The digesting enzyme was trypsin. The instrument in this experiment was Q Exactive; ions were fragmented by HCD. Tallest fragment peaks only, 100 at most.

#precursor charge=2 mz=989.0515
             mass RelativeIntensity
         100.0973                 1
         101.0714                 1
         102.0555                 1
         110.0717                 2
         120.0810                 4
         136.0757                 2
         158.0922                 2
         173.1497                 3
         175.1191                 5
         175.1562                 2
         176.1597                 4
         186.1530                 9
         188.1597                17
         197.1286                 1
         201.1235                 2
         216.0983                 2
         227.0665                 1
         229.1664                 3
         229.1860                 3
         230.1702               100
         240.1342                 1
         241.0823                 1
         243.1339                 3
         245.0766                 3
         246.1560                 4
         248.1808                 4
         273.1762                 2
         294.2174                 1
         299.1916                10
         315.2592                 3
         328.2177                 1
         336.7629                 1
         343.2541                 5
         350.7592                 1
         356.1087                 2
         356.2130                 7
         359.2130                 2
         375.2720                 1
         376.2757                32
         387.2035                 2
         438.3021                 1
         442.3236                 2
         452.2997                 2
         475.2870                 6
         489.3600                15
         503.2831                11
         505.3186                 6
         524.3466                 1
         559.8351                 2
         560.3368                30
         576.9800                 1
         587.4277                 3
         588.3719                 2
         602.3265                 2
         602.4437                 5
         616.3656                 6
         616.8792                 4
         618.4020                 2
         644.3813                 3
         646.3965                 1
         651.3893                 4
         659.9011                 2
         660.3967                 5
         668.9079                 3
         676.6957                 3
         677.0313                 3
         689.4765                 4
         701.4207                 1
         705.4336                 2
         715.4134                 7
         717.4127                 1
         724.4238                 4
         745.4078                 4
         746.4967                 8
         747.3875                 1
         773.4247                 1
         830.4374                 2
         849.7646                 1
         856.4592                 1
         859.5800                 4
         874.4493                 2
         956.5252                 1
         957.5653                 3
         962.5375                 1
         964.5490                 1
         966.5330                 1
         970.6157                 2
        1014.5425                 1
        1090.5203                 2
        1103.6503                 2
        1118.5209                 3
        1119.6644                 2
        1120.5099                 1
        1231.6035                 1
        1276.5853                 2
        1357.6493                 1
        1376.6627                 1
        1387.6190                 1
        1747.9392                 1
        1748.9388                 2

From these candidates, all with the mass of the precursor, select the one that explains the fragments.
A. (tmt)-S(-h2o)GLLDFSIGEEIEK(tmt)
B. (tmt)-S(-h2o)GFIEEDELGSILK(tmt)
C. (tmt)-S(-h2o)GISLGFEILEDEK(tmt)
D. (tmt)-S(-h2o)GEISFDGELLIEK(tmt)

B

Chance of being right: 90%
Peak annotations: 230.1702 = cleaved tag | 376.2757 = y1 | 489.3600 = y2 | 503.2831 = b3 | 299.1916 = b1 | 746.4967 = y5 | 356.2130 = b2 | 475.2870 = a3 | 616.3656 = b4 | 602.4437 = y3 | 120.0810 = imm. F | 745.4078 = b5 | 689.4765 = y4 | 859.5800 = y6 | 1118.5209 = b8 | 588.3719 = a4 | 874.4493 = b6 | 1090.5203 = a8 | 1103.6503 = y8 | 970.6157 = y7-H2O | 328.2177 = a2 | 717.4127 = a5 | 102.0555 = imm. E | 1357.6493 = b11-H2O | 1231.6035 = b9